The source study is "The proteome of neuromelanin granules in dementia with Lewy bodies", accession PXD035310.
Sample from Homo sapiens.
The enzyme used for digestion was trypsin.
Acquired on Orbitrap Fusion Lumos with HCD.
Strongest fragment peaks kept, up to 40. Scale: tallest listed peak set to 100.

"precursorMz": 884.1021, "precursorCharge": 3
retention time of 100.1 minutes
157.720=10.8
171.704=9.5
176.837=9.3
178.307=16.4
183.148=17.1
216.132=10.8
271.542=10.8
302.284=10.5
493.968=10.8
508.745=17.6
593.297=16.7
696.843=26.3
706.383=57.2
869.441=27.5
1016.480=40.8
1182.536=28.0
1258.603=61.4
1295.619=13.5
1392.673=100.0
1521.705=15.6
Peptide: (cam)-HGLEVIYM(ox)IEPIDEYC(cam)VQQLK
Estimated probability: 25%
Lower-ranked matches: H(cam)GLEVIYM(ox)IEPIDEYC(cam)VQQLK (10%)
The site of the modification is ambiguous.
Matched peaks under the best match: 1182.536 y9+, 1295.619 y10+ +I, 1392.673 y11+ +P, 696.843 y11++, 1521.705 y12+ +E, 593.297 b5+, 706.383 b6+ +I, 869.441 b7+ +Y, 1016.480 b8+ +M(ox), 508.745 b8++, 1258.603 b10+ +IE